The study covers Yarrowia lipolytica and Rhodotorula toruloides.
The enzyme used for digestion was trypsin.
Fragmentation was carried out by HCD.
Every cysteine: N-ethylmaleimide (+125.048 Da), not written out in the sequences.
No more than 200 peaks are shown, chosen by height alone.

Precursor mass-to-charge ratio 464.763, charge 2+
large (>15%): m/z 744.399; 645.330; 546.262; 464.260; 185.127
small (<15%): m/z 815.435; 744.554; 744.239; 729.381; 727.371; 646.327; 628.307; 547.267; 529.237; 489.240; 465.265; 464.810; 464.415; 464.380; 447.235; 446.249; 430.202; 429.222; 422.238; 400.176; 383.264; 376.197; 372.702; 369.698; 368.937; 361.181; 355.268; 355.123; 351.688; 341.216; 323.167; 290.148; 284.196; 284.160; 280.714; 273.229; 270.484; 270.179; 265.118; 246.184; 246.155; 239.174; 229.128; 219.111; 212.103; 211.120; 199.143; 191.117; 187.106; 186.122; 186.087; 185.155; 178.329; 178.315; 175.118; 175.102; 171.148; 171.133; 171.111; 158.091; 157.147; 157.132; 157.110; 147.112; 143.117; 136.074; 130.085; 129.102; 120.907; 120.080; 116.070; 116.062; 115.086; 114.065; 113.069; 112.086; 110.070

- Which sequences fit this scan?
  LAVVGQDAR
Probability correct: 99%

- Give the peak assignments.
  112.09 Imm-R-NH3, 143.12 int. AV-CO, 157.13 a2, 158.09 y1-NH3, 171.11 int. AV, 171.15 int. VV-CO, 175.12 y1, 185.13 b2, 186.09 int. GQ, 199.14 int. VV, 229.13 y2-NH3, 246.16 y2, 265.12 y5-NH3 2+, 270.18 int. AVV, 284.20 b3, 323.17 y6 2+, 355.27 a4, 361.18 y3, 372.70 y7 2+, 383.26 b4, 489.24 y4, 529.24 y5-NH3, 546.26 y5, 547.27 y5 13C, 628.31 y6-NH3, 645.33 y6, 646.33 y6 13C, 727.37 y7-NH3, 744.40 y7, 815.44 y8

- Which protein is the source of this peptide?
  Pre-mRNA-processing factor 19 (FGENESH: predicted gene_1.769, A0A0K3C7T7, Rhodotorula toruloides), residues 472 to 480 (not unique: other genes encoding it, 3).

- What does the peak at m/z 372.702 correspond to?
  The ion at m/z 372.702 is y7 2+, corresponding to the last 7 residues (VVGQDAR), charge 2+.

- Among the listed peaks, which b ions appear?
  b2, b3 and b4.